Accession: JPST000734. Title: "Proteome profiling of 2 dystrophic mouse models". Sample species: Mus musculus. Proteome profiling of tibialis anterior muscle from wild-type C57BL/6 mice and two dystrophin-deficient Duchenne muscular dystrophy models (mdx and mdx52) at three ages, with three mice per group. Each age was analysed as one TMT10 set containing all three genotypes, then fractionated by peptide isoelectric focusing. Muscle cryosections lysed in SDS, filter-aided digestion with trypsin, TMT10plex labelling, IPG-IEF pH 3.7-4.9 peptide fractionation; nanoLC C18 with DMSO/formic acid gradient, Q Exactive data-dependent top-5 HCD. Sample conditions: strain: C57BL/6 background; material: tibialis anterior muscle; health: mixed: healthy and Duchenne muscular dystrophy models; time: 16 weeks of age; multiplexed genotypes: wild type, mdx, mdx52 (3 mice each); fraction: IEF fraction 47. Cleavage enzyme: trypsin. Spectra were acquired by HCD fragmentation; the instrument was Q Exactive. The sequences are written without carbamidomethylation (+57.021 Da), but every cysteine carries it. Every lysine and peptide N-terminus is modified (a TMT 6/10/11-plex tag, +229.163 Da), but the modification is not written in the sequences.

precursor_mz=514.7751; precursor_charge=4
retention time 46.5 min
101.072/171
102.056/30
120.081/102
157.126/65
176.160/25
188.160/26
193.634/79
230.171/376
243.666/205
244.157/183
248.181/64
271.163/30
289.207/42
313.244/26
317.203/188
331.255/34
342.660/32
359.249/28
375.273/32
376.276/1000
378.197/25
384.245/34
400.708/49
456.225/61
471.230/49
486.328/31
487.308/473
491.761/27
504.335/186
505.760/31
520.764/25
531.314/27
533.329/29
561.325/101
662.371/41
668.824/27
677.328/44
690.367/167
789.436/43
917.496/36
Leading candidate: not identified
Observed mass: 2055.071 Da